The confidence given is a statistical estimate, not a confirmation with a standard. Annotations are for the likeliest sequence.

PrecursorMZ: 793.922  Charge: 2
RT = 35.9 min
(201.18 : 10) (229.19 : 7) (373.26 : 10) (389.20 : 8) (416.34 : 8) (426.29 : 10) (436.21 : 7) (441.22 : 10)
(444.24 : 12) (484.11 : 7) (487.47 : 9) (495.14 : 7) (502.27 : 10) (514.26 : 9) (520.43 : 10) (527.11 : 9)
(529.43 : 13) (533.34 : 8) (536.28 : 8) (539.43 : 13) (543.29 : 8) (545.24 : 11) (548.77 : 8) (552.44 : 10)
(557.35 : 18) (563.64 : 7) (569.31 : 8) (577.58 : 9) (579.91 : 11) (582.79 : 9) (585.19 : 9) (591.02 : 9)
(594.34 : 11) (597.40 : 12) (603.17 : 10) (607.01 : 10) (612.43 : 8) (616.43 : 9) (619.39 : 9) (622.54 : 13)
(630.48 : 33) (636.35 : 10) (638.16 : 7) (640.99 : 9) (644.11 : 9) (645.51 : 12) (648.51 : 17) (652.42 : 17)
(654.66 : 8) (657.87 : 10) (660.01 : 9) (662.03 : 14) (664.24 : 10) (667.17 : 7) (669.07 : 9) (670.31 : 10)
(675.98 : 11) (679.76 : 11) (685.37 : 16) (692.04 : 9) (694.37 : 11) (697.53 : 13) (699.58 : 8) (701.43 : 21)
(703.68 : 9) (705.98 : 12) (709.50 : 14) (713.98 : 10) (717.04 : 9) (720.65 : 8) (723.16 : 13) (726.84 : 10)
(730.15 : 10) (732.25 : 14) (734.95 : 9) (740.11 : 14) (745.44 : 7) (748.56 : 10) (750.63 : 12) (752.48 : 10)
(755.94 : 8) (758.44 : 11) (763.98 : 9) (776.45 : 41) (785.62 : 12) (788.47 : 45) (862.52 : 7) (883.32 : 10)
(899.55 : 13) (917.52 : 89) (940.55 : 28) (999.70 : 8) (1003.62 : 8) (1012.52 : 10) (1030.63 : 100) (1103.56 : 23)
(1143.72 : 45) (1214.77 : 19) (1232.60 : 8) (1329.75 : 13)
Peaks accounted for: 502.27 = y4, 630.48 = y6 +GA, 701.43 = y7 +A, 788.47 = y8 +S, 917.52 = y9 +E, 1030.63 = y10 +L, 1143.72 = y11 +L, 1214.77 = y12 +A, 1329.75 = y13 +D, 444.24 = b5, 557.35 = b6 +L, 670.31 = b7 +L, 612.43 = y6-H2O, 899.55 = y9-H2O, 426.29 = b5-H2O, 539.43 = b6-H2O, 652.42 = b7-H2O, 416.34 = a5, 529.43 = a6, 373.26 = b4 or y3
Putative IDs:
1. GVTDALLESAGAEVVR (99%)
Elemental formula: C67H115N19O25
Calculated monoisotopic mass: 1585.8312 Da
Matched intensity: 38%
Backbone bonds with an ion: 9 of 15
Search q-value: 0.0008
Precursor neutral mass: 1585.829 Da
Order not shown by the fragments: G1-T3, G11-A12, E13-R16

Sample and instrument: Cell pellet bead-beaten in RIPA buffer; proteins separated on 3-8% Tris-acetate gel, silver-stained, sliced by size range, reduced, alkylated, trypsin-digested in gel; nanoLC-MS/MS on Orbitrap Fusion Lumos. Sample details: run type: fraction series; organism: Candidatus Nanohaloarchaeum antarcticus with Halorubrum lacusprofundi (enrichment co-culture); material: cells (whole cell protein extract); extract: SDS-PAGE gel slice, in-gel trypsin digest; fraction: gel slice 175-315 kDa. Digestion protease: trypsin. Run on Orbitrap Fusion Lumos. MS2 resolution: low (0.5 m/z tolerance).